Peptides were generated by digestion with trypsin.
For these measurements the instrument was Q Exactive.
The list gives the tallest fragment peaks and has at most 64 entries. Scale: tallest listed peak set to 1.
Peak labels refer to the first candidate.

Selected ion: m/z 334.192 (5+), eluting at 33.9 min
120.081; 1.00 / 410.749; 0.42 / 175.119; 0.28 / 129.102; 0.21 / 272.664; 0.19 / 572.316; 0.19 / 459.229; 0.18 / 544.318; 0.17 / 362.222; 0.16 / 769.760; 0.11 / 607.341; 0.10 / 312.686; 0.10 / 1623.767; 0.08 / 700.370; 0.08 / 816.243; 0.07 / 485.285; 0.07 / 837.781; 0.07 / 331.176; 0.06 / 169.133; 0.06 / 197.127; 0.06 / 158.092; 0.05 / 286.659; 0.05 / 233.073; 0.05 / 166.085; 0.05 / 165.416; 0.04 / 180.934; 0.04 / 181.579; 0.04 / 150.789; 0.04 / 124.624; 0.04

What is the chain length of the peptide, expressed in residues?
A total of 15 residues.

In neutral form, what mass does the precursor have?
Take the m/z, subtract 1.00728, multiply what remains by 5, and you get 1665.924 Da.

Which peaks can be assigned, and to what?
y1+ +R (175.119), y5++ (312.686), y6++ +V (362.222), y7++ +P (410.749), b3+ +SSR (331.176), b5+ +AG (459.229), b6+ +L (572.316), b6++ (286.659), b7+ +Q (700.370), y1-NH3+ (158.092), y5-NH3+ (607.341), a6+ (544.318), PV-CO internal (169.133), PV internal (197.127), Imm-F (120.081)

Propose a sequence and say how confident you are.
SSRAGLQFPVGRVHR, probability 99%

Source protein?
Histone H2A type 1-B (H2ac4, C0HKE1), residues 19 to 33 (other genes whose proteins hold it: 10).

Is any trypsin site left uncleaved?
The count is 2, after R3 and R12.

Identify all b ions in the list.
b3, b5, b6 and b7.

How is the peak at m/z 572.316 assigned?
Identity of m/z 572.316: b6+ - the first 6 residues (SSRAGL), charge 1+.